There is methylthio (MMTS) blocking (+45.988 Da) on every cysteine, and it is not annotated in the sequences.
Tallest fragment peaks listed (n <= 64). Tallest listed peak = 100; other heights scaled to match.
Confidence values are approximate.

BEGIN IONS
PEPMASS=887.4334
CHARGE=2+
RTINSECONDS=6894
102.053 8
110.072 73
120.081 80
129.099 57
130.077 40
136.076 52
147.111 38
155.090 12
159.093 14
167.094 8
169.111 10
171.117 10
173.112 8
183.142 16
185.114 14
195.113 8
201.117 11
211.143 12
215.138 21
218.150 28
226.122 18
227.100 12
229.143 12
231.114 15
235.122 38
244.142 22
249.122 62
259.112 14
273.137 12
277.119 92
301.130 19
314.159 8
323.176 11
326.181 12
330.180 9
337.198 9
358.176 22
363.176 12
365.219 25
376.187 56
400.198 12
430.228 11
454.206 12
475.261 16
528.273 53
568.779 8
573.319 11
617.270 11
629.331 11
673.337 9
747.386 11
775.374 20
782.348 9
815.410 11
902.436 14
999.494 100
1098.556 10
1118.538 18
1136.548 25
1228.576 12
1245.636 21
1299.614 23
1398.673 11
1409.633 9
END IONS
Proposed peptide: EFVVYHPSWTYFAK (high)
Molecular formula: C89H116N18O21
Calculated monoisotopic mass: 1772.8562 Da
Matched intensity: 65%
Bond coverage: 12 of 13
Measured neutral mass: 1772.852 Da
Order taken from the database: E1-F2
Peak labels: 999.49 = y8, 277.12 = b2, 120.08 = Imm-F, 110.07 = Imm-H, 249.12 = a2, 376.19 = b3, 528.27 = y4, 136.08 = Imm-Y, 147.11 = y1, 218.15 = y2, 365.22 = y3, 1136.55 = y9, 1299.61 = y10, 358.18 = b3-18, 775.37 = b6, 301.13 = YH internal, 1118.54 = y9-18, 475.26 = b4, 259.11 = b2-18, 159.09 = Imm-W, 902.44 = y7, 400.20 = VYH internal, 1228.58 = b10-18, 629.33 = y5, 1398.67 = y11, 815.41 = y6, 747.39 = a6, 1409.63 = b11, 782.35 = PSWTYF internal, 568.78 = y9^2

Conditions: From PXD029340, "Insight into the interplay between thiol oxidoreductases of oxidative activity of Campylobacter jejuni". Sample: Campylobacter jejuni subsp. jejuni 81116. Protein digestion was performed with trypsin. Note that the instrument was Q Exactive.